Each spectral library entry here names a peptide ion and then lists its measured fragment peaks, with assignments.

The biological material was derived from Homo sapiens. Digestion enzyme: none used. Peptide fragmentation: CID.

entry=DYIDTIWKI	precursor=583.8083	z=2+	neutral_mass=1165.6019
mz                     relative abundance (%) annotation
--------------------------------------------------------------------
518.260                100                    b8²⁺
1035.514               94                     b8
907.417                93                     b7
888.517                39                     y7
775.432                37                     y6
721.338                37                     b6
178.248                35
251.102                30                     a2
279.097                21                     b2
315.181                16                     int WK
703.334                16                     b6-H2O
446.275                16                     y3
260.196                14                     y2
392.180                14                     b3
608.254                13                     b5
509.254                13                     b8-H2O²⁺
889.406                12                     b7-H2O
757.422                10                     y6-H2O
922.436                10
428.265                10                     y3-H2O
517.755                9
517.805                8
614.844                8
858.399                8
507.209                7                      b4
444.259                6
644.339                4
504.264                4
672.072                4
590.638                4
590.690                4
567.326                4
561.308                4
906.406                4
508.749                3
870.508                3                      y7-H2O
601.399                3
601.335                3
607.939                3
704.921                3
660.407                3                      y5
560.806                3
738.366                3
516.245                3                      int DTIW
509.217                3
493.659                3
862.389                3
566.753                3
484.055                2
464.334                2
793.389                2
515.229                2
236.257                2
518.226                2
346.460                2
486.727                2
165.758                2
181.483                2
195.158                2
196.674                2
167.579                2
175.027                2
Match confidence: 99%

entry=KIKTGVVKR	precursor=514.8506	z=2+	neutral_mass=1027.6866
mz                     relative abundance (%) annotation
--------------------------------------------------------------------
151.084                100
151.093                95
178.246                65
787.514                31                     y7
496.804                30
659.419                26                     y6
476.740                24
488.807                23
394.262                19                     y7²⁺
497.457                11
378.841                10
151.105                10
151.066                10
496.846                9
558.371                8                      y5
497.798                8
450.801                8                      y8²⁺
151.111                8
551.822                8
900.602                7                      y8
461.951                7
497.686                7
400.823                7
151.124                7
151.117                7
151.099                7
533.773                7
797.353                6
532.869                6
151.054                6
416.784                6
780.348                6
529.659                6
151.017                6
377.335                6
151.073                5
497.334                5
151.142                5
151.048                5
255.649                5
213.588                5
151.221                5
170.908                4
Match confidence: 99%

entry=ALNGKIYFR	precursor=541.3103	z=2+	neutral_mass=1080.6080
mz                     relative abundance (%) annotation
--------------------------------------------------------------------
781.383                100
449.251                88                     y7²⁺
598.333                84                     y4
283.127                79
151.089                68
485.248                56                     y3
178.245                56
882.429                44
783.452                39                     y6
897.491                38                     y7
799.394                35
523.754                32
523.250                23
880.469                20                     y7-NH3
182.081                19
524.133                19
441.719                18
440.737                15                     y7-NH3²⁺
458.229                15
178.254                13
204.174                10
751.375                10
597.370                10                     b6
900.443                10
523.793                10
915.460                10
522.794                9
864.450                8
506.291                8                      y8²⁺ isotope
508.102                8
505.791                8                      y8²⁺
476.288                8
322.186                7                      y2
217.082                7
623.317                7
431.730                7
726.430                7                      y5
519.243                7
396.214                7
450.728                6
424.217                6
519.287                6
247.976                5
259.726                5
488.778                5
449.224                5
372.350                5
271.162                5
433.234                5
197.216                5
199.357                4
144.005                4
193.584                4
232.910                4
180.832                4
172.327                4
Match confidence: 99%

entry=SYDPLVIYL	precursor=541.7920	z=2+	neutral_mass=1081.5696
mz                     relative abundance (%) annotation
--------------------------------------------------------------------
675.332                100                    b6
918.453                51
408.247                49                     y3
151.090                39
178.249                39
788.417                30                     b7
295.164                21                     y2
901.431                14
166.086                13
459.732                12
951.483                12                     b8
151.077                7
525.106                7
151.100                7
521.296                6
277.153                6                      y2-H2O
520.214                6
692.289                6
525.362                5
559.936                5
523.755                5
564.834                5
805.372                5
151.110                5
151.068                5
486.242                5
151.120                5
559.783                4
563.243                4
492.489                4
151.047                4
445.704                4
524.134                4
235.718                4
576.265                4                      b5
151.057                4
1077.551               3
483.084                3
418.241                3
184.716                3
151.258                3
279.170                3
292.557                3
151.178                3
181.401                3
151.151                3
195.115                3
151.037                3
194.467                3
188.369                2
Match confidence: 99%

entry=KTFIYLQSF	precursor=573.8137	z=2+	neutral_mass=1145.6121
mz                     relative abundance (%) annotation
--------------------------------------------------------------------
894.506                100                    b7
490.301                95                     b4
653.365                71                     b5
657.323                69                     y5
766.448                61                     b6
178.247                56
981.539                46                     b8
494.261                44                     y4
253.118                40                     y2
556.297                27
381.176                24                     y3
887.451                17
363.164                16                     y3-H2O
555.771                16
639.313                15                     y5-H2O
476.250                15                     y4-H2O
627.388                14
710.158                11
551.789                6
491.272                6                      b8²⁺
522.790                6
675.942                6
587.199                6
346.139                6
556.048                5
579.273                5
770.406                5                      y6
630.190                5
555.810                5
640.307                5
635.356                5                      b5-H2O
966.537                5
656.262                5
551.230                5
1019.513               5
552.203                5
820.418                4
205.096                4
555.965                4
630.141                4
443.676                4
980.480                4
609.643                4
166.086                4                      y1
242.150                3                      int LQ
209.237                3
179.188                3
208.603                3
182.081                3
183.224                3
Match confidence: 99%

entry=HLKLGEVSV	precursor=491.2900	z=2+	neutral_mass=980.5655
mz                     relative abundance (%) annotation
--------------------------------------------------------------------
776.403                100
411.715                59
731.428                57                     y7
777.395                48
659.361                42
205.097                40
389.233                39                     b7²⁺
375.236                36
251.149                36                     b2
188.070                36
432.749                34                     b8²⁺
418.752                33
503.271                32
423.744                32                     b8-H2O²⁺
441.755                28
844.511                28                     y8
459.731                25
777.464                19                     b7
822.422                19
460.222                19
304.128                17
451.217                16
205.118                16                     y2
602.339                14
178.244                14
678.392                13                     b6
380.228                13                     b7-H2O²⁺
223.155                13                     a2
151.087                12
634.332                9
705.369                8
765.423                8
276.133                8
472.738                8
402.980                8
374.210                8
409.747                8
468.287                8
527.317                8
758.395                7
379.160                6
420.992                5
178.254                5
473.777                5
474.317                5                      b4-H2O
829.457                5
146.060                5
467.747                3
713.421                3                      y7-H2O
549.350                3                      b5
178.133                3
159.112                3
347.170                3
410.241                3
697.341                3
151.094                3
473.279                3
187.107                3                      y2-H2O
450.233                3
380.202                2
330.694                2                      b6-H2O²⁺
339.699                2                      b6²⁺
864.495                2                      b8
379.700                2
Match confidence: 99%